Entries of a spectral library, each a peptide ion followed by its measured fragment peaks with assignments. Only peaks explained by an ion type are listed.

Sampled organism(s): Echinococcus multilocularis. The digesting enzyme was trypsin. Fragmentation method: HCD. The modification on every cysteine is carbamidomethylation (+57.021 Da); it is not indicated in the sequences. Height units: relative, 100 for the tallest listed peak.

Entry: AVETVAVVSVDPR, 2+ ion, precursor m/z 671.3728
102.0553	2	imm E
143.1179	16	a2
171.1127	17	b2
173.1283	1	int. TV-CO
175.1190	10	y1
183.1129	2	int. TV-H2O
185.0912	2	int. DP-CO
201.1230	2	int. TV
213.0867	7	int. DP
231.0961	2	int. ET
255.1446	3	y2-NH3
270.1814	2	int. VAV
272.1715	100	y2
300.1556	4	b3
312.1549	6	int. VDP
330.1653	2	int. VET
383.1922	14	b4-H2O
387.2019	2	y3
401.2020	6	b4
482.2604	6	b5-H2O
500.2720	1	b5
553.2983	4	b6-H2O
571.3109	3	b6
573.2979	5	y5
652.3646	2	b7-H2O
771.4363	6	y7
842.4725	18	y8
941.5419	3	y9
1042.5858	3	y10
1171.6389	2	y11
Certainty: 99%

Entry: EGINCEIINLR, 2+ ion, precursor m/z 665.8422
102.0554	20	a1
133.0435	19	imm C(cam)
143.1183	15	int. GI-CO
158.0927	13	y1-NH3
159.0776	12	a2
169.0610	24	b2-H2O
171.1128	15	int. GI
175.1192	54	y1
187.0717	57	b2
228.1343	26	int. IN
243.1339	12	int. EI
275.0813	23	int. NC
282.1447	22	b3-H2O
288.2035	20	y2
290.0798	19	int. CE
300.1566	29	b3
385.2181	16	y3-NH3
396.1893	30	b4-H2O
402.2453	67	y3
404.1215	13	int. NCE
515.3311	97	y4
556.2190	21	b5-H2O
628.4156	100	y5
739.4467	14	y6-H2O
757.4597	77	y6
917.4838	76	y7
1014.5092	13	y8-NH3
1031.5343	90	y8
Certainty: 99%

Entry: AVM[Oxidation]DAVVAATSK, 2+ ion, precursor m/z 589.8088
84.0814	44	imm K-NH3
115.0868	23	int. AA-CO
129.1024	72	y1-H2O
130.0863	23	y1-NH3
143.0814	21	int. AA
143.1182	100	a2
147.1128	32	y1
171.1129	62	b2
173.0939	9	int. AT
234.1446	30	y2
263.0706	41	int. M[Oxidation]D
286.1407	10	int. DAV
318.1463	14	b3
334.1062	24	int. M[Oxidation]DA
335.1921	22	y3
388.2165	9	y4-H2O
406.2298	19	y4
433.1755	20	b4
477.2679	37	y5
496.2457	8	y10-NH3(2+)
557.8088	9	p-CH4SO(2+)
576.3362	54	y6
581.2964	7	p-NH3(2+)
675.4063	34	y7
746.4372	20	y8
861.4613	29	y9
944.5096	15	y10-CH4SO
1008.4993	8	y10
Certainty: 99%

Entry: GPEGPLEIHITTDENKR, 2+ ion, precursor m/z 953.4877
155.0818	21	b2
175.1191	49	y1
187.0705	9	int. EG
251.1520	6	int. IH
266.1137	11	b3-H2O
268.1675	7	int. GPL
284.1239	10	b3
341.1488	7	b4
397.2094	9	int. EGPL
417.2587	14	y3
523.2847	7	a6
546.3013	44	y4
551.2888	11	b6
557.2908	11	y9(2+)
661.3275	10	y5
662.3192	12	b7-H2O
680.3290	11	b7
762.3717	14	y6
775.4075	8	b8-H2O
783.4186	28	y13(2+)
793.4130	10	b8
802.9299	8	y14-H2O(2+)
811.9276	40	y14(2+)
846.4050	7	y7-NH3
863.4217	67	y7
867.4424	10	y15-H2O(2+)
876.4462	8	y15(2+)
924.9797	10	y16(2+)
930.4624	21	b9
944.4797	21	p-H2O(2+)
976.5034	45	y8
1043.5442	18	b10
1113.5646	100	y9
1226.6490	50	y10
1355.6938	22	y11
1360.6868	8	b13
1565.8198	10	y13
1622.8220	10	y14
Certainty: 99%